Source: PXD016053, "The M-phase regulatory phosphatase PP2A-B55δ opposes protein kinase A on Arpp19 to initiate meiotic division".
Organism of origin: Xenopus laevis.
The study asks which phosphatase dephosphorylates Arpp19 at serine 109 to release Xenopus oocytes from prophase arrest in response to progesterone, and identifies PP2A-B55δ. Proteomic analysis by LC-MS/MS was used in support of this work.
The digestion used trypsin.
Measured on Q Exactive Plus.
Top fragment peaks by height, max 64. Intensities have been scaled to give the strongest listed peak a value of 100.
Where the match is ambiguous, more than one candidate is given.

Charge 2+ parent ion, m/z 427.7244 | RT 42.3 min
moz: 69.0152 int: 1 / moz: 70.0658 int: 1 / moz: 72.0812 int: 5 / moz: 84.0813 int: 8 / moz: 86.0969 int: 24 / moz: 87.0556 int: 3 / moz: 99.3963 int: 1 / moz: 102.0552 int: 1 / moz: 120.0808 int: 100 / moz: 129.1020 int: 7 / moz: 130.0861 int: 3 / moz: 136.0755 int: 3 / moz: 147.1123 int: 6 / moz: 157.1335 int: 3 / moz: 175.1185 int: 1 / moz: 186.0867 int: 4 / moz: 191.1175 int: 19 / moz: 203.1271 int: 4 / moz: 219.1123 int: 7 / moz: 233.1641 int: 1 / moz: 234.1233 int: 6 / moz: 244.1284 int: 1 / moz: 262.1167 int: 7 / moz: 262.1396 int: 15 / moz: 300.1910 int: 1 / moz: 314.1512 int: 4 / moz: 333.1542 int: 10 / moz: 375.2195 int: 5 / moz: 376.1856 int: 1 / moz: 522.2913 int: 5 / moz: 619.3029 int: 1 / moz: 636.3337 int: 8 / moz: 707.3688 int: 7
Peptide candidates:
  FANFIDK (prob. 99%)
Mods: none; Monoisotopic mass: 853.4334 Da; Mass error: +1.0 ppm; Explained intensity: 90%; Bonds covered: 6 of 6; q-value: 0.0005; Measured neutral mass: 853.434 Da
Fragment annotation:
mz,ion
84.0813,K-NH3 immonium
86.0969,L/I immonium
87.0556,N immonium
120.0808,F immonium
129.1020,y1-H2O
130.0861,y1-NH3
147.1123,y1
186.0867,internal-AN
191.1175,a2
219.1123,b2
234.1233,internal-NF-CO
244.1284,y2-H2O
262.1167,internal-NF
262.1396,y2
333.1542,b3
375.2195,y3
376.1856,internal-FID
522.2913,y4
619.3029,y5-NH3
636.3337,y5
707.3688,y6